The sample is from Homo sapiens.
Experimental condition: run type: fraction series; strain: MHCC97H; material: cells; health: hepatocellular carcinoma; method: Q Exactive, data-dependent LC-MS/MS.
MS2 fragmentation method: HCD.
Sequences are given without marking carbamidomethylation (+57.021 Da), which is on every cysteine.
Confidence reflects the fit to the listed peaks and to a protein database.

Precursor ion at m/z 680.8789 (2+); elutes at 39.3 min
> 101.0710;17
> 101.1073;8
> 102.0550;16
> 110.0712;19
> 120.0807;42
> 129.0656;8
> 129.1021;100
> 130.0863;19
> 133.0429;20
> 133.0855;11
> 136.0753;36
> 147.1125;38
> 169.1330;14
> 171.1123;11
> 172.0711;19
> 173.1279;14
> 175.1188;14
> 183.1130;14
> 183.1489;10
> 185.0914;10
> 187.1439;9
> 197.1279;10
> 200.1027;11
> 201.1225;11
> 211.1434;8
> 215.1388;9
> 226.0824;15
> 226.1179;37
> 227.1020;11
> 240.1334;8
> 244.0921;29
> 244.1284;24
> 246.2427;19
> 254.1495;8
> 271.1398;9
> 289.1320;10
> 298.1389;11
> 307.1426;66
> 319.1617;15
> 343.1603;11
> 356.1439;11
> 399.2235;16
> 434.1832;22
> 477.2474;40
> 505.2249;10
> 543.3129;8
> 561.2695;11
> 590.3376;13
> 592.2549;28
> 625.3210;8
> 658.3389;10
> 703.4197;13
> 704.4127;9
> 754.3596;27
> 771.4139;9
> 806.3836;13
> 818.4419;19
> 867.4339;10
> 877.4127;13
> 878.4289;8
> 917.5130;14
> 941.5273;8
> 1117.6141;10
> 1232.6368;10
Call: KDSLVDIIGICK
Conf.: very high
Not ruled out: nothing close
Mods: only the fixed ones; Theoretical neutral mass: 1359.7432 Da; Precursor mass error: +0.0 ppm; Share of listed intensity explained: 43%; Bond coverage: 9 of 11; From protein: Replication protein A 70 kDa DNA-binding subunit (RPA1, P27694); Order taken from the database: K1-D2, S3-L4
Ions assigned: 129.1021 (y1-H2O); 307.1426 (y2); 477.2474 (y4); 147.1125 (y1); 226.1179 (b2-H2O); 244.1284 (b2); 133.0429 (Imm-C(cam)); 130.0863 (y1-NH3); 818.4419 (y7); 399.2235 (internal DIIG); 917.5130 (y8); 590.3376 (y5); 703.4197 (y6); 227.1020 (b2-NH3); 289.1320 (y2-H2O); 658.3389 (b6); 101.1073 (a1); 941.5273 (b9); 543.3129 (b5)